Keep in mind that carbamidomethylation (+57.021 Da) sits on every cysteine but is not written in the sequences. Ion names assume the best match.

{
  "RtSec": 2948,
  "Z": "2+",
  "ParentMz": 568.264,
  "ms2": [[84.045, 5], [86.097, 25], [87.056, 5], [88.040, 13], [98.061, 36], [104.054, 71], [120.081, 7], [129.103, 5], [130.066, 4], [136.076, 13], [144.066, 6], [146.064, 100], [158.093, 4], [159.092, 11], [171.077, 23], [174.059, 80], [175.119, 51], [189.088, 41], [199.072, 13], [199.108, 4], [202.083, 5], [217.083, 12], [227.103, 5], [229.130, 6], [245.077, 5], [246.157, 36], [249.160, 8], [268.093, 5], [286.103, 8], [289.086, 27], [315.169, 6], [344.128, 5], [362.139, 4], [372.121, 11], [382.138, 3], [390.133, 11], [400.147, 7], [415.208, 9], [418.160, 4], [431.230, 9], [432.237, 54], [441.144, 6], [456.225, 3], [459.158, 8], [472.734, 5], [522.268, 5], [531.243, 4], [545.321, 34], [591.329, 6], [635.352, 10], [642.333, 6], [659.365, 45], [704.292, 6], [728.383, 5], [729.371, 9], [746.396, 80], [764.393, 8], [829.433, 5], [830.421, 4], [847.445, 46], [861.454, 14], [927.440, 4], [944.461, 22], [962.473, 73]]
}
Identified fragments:
ion	m/z
a1	146.064
b1	174.059
y6	746.396
y8	962.473
immonium M	104.054
y3	432.237
y1	175.119
y7	847.445
y5	659.365
int. TS	189.088
y2	246.157
y4	545.321
b2	289.086
immonium L/I	86.097
int. TS-H2O	171.077
y8-H2O	944.461
immonium D	88.040
int. DT-H2O	199.072
int. DT	217.083
b3-H2O	372.121
b3	390.133
immonium W	159.092
y6-NH3	729.371
y3-NH3	415.208
b4-H2O	459.158
b6	704.292
int. SNL	315.169
y5-NH3	642.333
y2-NH3	229.130
immonium N	87.056
int. SN	202.083
y8-H2O^2+	472.734
y6-H2O	728.383
y7-H2O	829.433
int. DTSN	418.160
a3	362.139
y1-NH3	158.093
y7-NH3	830.421
What it could be:
#1 (+42.01)-MDTSNLWAR 0.99
Modified residues: acetylation on the N-terminus
Monoisotopic mass: 1134.5128 Da
Bonds covered: 8 of 8
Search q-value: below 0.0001
From protein: Uncharacterized protein (FUG_LOCUS104012, A0A2H3G4X7)
Location: 1-9
Neutral mass: 1134.513 Da

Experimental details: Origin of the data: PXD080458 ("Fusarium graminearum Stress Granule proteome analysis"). The sample was obtained from Fusarium graminearum. Protein cleavage by trypsin. The mass spectrometer used for acquisition was Q Exactive.